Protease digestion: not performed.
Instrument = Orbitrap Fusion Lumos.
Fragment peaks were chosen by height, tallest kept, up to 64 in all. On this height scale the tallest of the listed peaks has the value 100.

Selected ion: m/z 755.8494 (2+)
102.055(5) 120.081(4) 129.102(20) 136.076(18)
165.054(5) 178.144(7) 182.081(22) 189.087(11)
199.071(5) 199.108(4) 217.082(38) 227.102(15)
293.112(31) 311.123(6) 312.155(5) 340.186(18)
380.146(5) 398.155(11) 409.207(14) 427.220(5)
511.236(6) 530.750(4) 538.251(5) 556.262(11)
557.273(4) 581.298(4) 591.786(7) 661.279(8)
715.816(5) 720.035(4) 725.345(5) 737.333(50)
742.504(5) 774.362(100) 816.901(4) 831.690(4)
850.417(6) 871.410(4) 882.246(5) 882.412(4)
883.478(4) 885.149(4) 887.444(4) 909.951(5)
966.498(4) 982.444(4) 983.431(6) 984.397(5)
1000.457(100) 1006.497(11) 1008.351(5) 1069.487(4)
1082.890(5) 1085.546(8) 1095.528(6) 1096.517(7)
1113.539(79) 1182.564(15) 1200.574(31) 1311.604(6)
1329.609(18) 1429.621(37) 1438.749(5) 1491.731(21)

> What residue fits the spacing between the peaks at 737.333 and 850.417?
Taking the difference yields 113.084, in agreement with leucine or isoleucine (L/I), residue mass 113.084.

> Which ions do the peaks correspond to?
1000.457 = b9 | 774.362 = b7 | 1113.539 = b10 | 737.333 = y6 | 217.082 = ES internal | 1200.574 = b11 | 293.112 = y2-H2O | 182.081 = y1 | 340.186 = LPE internal | 1329.609 = b12 | 136.076 = Y immonium | 1182.564 = b11-H2O | 227.102 = PE internal | 398.155 = y3 | 556.262 = PEISE internal | 189.087 = ES-CO internal | 1085.546 = a10 | 661.279 = b6 | 591.786 = b11-H2O++ | 1096.517 = b10-NH3 | 311.123 = y2 | 850.417 = y7 | 1311.604 = b12-H2O | 983.431 = b9-NH3 | 511.236 = y4 | 1095.528 = b10-H2O | 102.055 = E immonium | 199.071 = ES-H2O internal | 427.220 = PEIS internal | 380.146 = y3-H2O | 557.273 = b10++ | 871.410 = b8 | 982.444 = b9-H2O | 199.108 = b2-NH3

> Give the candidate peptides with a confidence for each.
- KSDESNLPEISEY, 99%

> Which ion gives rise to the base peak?
m/z 1000.457: b9, the first 9 residues (KSDESNLPE), charge 1+.

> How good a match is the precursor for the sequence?
theoretical_mz=755.8490; error=+0.5 ppm.